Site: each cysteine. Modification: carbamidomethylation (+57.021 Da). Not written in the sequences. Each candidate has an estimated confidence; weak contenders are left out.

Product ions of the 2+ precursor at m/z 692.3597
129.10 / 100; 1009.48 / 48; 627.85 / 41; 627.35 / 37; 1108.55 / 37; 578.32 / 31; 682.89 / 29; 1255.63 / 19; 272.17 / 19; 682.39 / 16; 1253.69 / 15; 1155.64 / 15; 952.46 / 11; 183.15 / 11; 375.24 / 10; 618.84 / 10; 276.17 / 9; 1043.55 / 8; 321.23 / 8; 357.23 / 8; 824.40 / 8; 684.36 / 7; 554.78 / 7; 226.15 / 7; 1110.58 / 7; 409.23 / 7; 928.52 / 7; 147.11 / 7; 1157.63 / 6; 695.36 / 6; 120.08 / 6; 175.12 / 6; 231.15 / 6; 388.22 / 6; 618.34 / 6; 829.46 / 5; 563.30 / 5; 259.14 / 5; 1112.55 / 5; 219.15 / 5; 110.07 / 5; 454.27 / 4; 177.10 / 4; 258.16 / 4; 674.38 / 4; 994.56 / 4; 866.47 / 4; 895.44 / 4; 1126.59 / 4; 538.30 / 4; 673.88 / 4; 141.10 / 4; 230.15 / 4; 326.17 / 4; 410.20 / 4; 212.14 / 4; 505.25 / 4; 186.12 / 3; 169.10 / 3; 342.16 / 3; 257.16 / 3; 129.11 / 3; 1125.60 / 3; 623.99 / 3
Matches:
- KFVGGAENTAHPR (confidence 0.99)
Modifications: none; Calculated mass: 1382.7055 Da; Precursor mass error: -0.5 ppm; Backbone bonds with an ion: 10 of 12; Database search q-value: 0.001; Source protein: Insulin-like growth factor-binding protein 5 (IGFBP5, P24593); Protein's organism: Homo sapiens; Neutral mass: 1382.705 Da; Termini: one end was not made by the enzyme; Residues the ladder does not order: N8-A10
Explained peaks: 1009.48: y10+, 1108.55: y11+, 1255.63: y12+, 272.17: y2+, 952.46: y9+, 375.24: b3+, 276.17: b2+, 357.23: b3-H2O+, 824.40: y7+, 554.78: y11++, 409.23: y3+, 695.36: y6+, 120.08: F immonium, 175.12: y1+, 563.30: y5-H2O+, 259.14: b2-NH3+, 1112.55: b11+, 110.07: H immonium, 258.16: b2-H2O+, 895.44: y8+, 505.25: y10++

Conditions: The material is from Homo sapiens. Sample details: strain: LN308 glioblastoma cell line; material: conditioned medium (secretome); medium: serum-free DMEM; extract: ethanol-precipitated proteins, tryptic digest. Proteolysis: trypsin. Fragmentation by HCD; spectra measured on Q Exactive.